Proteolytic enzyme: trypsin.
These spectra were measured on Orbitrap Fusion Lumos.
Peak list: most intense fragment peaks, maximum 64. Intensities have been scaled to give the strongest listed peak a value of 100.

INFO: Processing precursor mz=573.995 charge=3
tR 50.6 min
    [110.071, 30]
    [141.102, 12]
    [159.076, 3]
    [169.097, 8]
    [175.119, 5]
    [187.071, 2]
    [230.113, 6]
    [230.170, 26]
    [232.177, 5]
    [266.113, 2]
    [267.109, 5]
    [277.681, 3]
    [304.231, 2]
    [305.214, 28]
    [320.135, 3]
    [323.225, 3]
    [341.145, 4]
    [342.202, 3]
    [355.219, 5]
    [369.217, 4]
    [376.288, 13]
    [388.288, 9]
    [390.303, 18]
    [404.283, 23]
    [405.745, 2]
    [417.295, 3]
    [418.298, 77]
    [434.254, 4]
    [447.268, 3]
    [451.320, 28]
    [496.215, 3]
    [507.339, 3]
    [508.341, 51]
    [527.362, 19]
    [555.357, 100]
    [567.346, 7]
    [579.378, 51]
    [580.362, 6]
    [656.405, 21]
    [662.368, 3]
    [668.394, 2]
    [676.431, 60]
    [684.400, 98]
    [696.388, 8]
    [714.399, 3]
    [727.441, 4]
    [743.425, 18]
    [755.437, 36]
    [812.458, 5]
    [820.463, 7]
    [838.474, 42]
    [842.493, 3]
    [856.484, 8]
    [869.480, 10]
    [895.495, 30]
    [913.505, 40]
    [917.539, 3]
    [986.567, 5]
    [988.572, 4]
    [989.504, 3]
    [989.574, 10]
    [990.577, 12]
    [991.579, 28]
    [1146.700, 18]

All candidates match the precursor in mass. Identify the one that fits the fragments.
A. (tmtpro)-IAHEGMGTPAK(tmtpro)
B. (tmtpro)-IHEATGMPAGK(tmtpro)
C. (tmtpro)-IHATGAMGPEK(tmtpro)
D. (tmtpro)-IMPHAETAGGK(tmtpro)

(tmtpro)-IHEATGMPAGK(tmtpro), candidate B. Matched b and y ions: 4 for A, 10 for B, 5 for C and 3 for D.

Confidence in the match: 0.99
Assignments: immonium H 110.07, internal PA-CO 141.10, internal TG 159.08, internal PA 169.10, internal ATG 230.11, internal HE 267.11, tag ion 305.21, b4-H2O^2 369.22, a1 390.30, b1 418.30, y1 451.32, y2 508.34, a2 527.36, b2 555.36, y3 579.38, a3 656.41, y4 676.43, b3 684.40, a4 727.44, b4 755.44, b5-H2O 838.47, b5 856.48, b6-H2O 895.50, b6 913.51